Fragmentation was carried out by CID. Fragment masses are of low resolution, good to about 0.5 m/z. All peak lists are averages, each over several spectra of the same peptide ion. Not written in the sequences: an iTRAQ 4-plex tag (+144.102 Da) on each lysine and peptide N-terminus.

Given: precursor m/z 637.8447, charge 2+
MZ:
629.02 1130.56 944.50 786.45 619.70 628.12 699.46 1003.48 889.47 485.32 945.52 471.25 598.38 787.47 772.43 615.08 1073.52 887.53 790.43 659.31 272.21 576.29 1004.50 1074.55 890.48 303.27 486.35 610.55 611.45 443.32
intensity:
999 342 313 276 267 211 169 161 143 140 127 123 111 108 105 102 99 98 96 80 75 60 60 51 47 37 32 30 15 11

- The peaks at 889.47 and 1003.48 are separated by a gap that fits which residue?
  The gap amounts to 114.01; the matching residue is asparagine (N) at residue mass 114.04.

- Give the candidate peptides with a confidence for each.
  GEGTSTIVNPR (almost certain)

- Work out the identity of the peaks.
  precursor-H2O++ at 629.02, y9+ at 944.50, y7+ at 786.45, y6+ at 699.46, b9+ at 1003.48, b8+ at 889.47, y4+ at 485.32, y9+ isotope at 945.52, b4-H2O+ at 471.25, y5+ at 598.38, y7+ isotope at 787.47, b7-H2O+ at 772.43, y10+ at 1073.52, y8+ at 887.53, b7+ at 790.43, b6-H2O+ at 659.31, y2+ at 272.21, b5+ at 576.29, b9+ isotope at 1004.50, y10+ isotope at 1074.55, b8+ isotope at 890.48, a2+ at 303.27, y4+ isotope at 486.35

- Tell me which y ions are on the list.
  y2, y4, y5, y6, y7, y8, y9 and y10.

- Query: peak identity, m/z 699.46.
  Ion y6+ is the peak at m/z 699.46: the last 6 residues (TIVNPR), charge 1+.

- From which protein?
  Cell division protein FtsZ homolog 2-1, chloroplastic (FTSZ2-1, O82533), residues 85 to 95.

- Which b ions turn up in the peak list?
  b5, b7, b8 and b9.